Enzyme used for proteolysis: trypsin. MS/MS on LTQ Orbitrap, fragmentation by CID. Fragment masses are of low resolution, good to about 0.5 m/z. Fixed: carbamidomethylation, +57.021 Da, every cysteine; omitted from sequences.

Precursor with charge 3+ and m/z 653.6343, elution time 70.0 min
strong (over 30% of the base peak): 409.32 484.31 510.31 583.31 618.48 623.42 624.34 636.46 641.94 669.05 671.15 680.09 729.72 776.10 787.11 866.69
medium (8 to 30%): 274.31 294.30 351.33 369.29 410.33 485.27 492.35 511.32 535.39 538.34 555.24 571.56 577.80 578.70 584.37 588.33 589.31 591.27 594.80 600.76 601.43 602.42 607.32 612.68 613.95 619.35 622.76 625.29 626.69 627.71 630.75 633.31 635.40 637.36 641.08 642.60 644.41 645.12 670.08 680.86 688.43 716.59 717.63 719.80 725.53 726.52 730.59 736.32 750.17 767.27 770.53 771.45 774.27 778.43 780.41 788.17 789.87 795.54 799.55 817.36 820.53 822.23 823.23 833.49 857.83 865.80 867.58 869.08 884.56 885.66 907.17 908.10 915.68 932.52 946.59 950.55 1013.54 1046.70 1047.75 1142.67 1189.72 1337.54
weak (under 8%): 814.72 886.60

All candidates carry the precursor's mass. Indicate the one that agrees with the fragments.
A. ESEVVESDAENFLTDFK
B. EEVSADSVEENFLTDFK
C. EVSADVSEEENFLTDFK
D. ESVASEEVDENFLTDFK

Option C, EVSADVSEEENFLTDFK. How many b and y ions does each candidate match? 11 for A, 13 for B, 21 for C and 13 for D.

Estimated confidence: secure
Fragment matches: 680.09: y11++, 510.31: y4+, 729.72: y12++, 636.46: y10++, 583.31: b6-H2O+, 776.10: b14++, 787.11: y13++, 623.42: y5+, 409.32: y3+, 669.05: b12++, 484.31: b5-H2O+, 725.53: b13++, 884.56: y7+, 511.32: y4+ isotope, 770.53: y6+, 584.37: b6-H2O+ isotope, 601.43: b6+, 294.30: y2+, 817.36: b8+, 771.45: y6+ isotope, 885.66: y7+ isotope, 688.43: b7+, 946.59: b9+, 833.49: b15++, 602.42: b6+ isotope, 369.29: b4-H2O+, 492.35: y4-H2O+, 1013.54: y8+, 915.68: y16++, 538.34: b10++, 1142.67: y9+